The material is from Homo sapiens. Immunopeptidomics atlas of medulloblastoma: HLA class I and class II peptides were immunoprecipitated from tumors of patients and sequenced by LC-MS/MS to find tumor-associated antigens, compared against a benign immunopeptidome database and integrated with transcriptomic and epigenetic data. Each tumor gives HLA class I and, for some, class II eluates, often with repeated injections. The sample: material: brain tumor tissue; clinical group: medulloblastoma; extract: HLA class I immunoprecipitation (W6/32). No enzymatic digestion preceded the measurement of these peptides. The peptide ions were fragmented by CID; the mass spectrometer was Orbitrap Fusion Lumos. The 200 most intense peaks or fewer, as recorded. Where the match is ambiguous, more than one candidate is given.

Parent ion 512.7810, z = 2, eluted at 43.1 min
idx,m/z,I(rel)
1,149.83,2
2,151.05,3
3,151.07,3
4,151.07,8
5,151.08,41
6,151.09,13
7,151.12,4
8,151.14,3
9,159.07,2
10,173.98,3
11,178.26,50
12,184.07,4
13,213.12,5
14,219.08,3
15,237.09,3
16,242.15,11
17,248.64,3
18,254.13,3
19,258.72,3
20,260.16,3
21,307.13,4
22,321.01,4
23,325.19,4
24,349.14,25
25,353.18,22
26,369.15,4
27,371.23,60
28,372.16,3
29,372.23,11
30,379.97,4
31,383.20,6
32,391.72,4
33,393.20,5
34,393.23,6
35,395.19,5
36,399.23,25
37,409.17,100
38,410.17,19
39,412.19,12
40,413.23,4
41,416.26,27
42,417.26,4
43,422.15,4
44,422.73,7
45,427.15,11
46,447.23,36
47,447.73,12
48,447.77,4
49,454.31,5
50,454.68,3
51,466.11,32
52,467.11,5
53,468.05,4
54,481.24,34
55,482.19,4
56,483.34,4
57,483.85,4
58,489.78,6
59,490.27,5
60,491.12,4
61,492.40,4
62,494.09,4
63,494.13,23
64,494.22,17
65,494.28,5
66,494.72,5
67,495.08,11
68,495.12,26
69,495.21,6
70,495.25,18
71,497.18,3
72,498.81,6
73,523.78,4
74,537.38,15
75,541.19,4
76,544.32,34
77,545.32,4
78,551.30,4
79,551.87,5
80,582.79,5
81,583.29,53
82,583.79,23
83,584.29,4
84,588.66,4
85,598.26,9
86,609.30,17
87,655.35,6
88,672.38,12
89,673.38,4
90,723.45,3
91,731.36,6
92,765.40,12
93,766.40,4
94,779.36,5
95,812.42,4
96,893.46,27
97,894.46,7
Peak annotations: y2-H2O = 242.15 | y2 = 260.16 | a3 = 325.19 | b3 = 353.18 | b6++ = 383.20 | y6++ = 393.23 | y3-NH3 = 399.23 | int QQR = 413.23 | y3 = 416.26 | y3 13C = 417.26 | b7++ = 447.23 | b7++ 13C = 447.73 | b4 = 481.24 | y4 = 544.32 | y4 13C = 545.32 | b5 = 609.30 | y5-NH3 = 655.35 | y5 = 672.38 | y5 13C = 673.38 | b6 = 765.40 | b6 13C = 766.40 | b7 = 893.46 | b7 13C = 894.46
Sequence: [Gln->pyro-Glu]-QQLQQRQI (confidence 99%)
Mods: cyclisation to pyroglutamate on the N-terminus | Molecular formula: C43H73N15O14 | Monoisotopic mass: 1023.5461 Da | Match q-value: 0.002 | Protein's organism: Homo sapiens | Observed mass: 1023.547 Da | Order not shown by the fragments: Q1-Q2